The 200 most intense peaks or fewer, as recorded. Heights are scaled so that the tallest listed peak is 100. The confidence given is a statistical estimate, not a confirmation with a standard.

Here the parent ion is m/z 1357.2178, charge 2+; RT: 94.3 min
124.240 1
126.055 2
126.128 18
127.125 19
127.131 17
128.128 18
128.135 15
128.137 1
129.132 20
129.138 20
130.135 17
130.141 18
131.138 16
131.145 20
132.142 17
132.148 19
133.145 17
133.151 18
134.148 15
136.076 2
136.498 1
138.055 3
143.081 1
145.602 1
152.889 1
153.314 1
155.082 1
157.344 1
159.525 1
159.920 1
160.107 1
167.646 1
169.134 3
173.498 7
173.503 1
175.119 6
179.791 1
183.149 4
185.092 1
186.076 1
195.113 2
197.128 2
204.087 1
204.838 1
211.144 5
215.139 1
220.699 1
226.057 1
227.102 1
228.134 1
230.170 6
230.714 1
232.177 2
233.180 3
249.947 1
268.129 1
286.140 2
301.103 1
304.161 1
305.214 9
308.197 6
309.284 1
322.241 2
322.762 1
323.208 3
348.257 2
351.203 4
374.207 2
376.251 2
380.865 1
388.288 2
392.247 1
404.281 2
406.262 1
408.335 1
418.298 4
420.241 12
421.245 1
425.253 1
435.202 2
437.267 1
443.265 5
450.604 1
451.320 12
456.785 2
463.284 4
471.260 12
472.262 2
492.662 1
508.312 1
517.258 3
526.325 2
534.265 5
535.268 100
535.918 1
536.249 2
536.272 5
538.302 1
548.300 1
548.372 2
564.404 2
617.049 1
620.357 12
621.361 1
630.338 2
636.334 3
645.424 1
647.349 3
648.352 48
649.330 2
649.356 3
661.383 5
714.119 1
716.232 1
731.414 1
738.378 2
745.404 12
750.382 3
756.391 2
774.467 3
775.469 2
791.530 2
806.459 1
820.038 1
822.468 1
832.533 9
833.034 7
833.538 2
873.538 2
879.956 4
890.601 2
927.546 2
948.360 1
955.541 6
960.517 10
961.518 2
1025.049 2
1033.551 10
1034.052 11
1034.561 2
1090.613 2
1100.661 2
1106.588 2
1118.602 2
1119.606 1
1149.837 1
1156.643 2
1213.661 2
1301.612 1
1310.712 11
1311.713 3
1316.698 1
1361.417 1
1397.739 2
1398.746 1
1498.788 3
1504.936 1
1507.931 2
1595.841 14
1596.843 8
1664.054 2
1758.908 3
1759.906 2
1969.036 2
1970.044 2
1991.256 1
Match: [+304.2071]-DDIPPIYPTSPGPVPITLTMER, 90%
Modified residues: a TMTpro tag on the N-terminus
Molecular formula: C117[13C]7H198N26[15N]2O37S
Calculated mass: 2712.4369 Da
Mass error: -5.8 ppm
Share of listed intensity explained: 79%
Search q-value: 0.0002
From protein: Bridge-like lipid transfer protein family member 3A (Bltp3a, A0A8I5ZTR4)
Organism: Rattus norvegicus
Order not shown by the fragments: P5-I6, P13-V14, P15-I16
Peak assignments:
126.128: reporter ion
127.125: reporter ion
127.131: reporter ion
128.128: reporter ion
128.135: reporter ion
128.137: reporter ion
129.132: reporter ion
129.138: reporter ion
130.135: reporter ion
130.141: reporter ion
131.138: reporter ion
131.145: reporter ion
132.142: reporter ion
132.148: reporter ion
133.145: reporter ion
133.151: reporter ion
134.148: reporter ion
136.076: Imm-Y
155.082: int PG
169.134: int PV-CO
175.119: y1
183.149: int IP-CO
185.092: int SP
195.113: int PP
197.128: int PV
211.144: int IP
215.139: int IT
268.129: int PTS-H2O
286.140: int PTS
304.161: y2
305.214: cleaved tag
308.197: int IPP
351.203: int PGPV
374.207: int PIY
392.247: a1
420.241: b1
421.245: b1 isotope
435.202: y3
471.260: int PPIY
472.262: int PPIY isotope
508.312: int PVPIT
517.258: b2-H2O
526.325: int PITLT
535.268: b2
536.249: y4
536.272: b2 isotope
620.357: a3
621.361: a3 isotope
630.338: b3-H2O
647.349: y12-NH3 2+
648.352: b3
649.330: y5
649.356: b3 isotope
745.404: b4
750.382: y6
879.956: y16 2+
927.546: a6
955.541: b6
960.517: y8
961.518: y8 isotope
1033.551: y19 2+
1034.052: y19 2+ isotope
1034.561: y19 2+ 2nd isotope
1090.613: a7
1118.602: b7
1119.606: b7 isotope
1156.643: y10
1213.661: y11
1310.712: y12
1311.713: y12 isotope
1316.698: b9
1397.739: y13
1398.746: y13 isotope
1498.788: y14
1595.841: y15
1596.843: y15 isotope
1758.908: y16
1759.906: y16 isotope
1969.036: y18
1970.044: y18 isotope

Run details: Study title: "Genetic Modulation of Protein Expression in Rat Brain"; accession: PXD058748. Material from Rattus norvegicus was analysed. Conditions of this sample: material: whole brain. The protein sample was treated with trypsin for digestion. Precursors were fragmented using HCD; instrument: Orbitrap Fusion.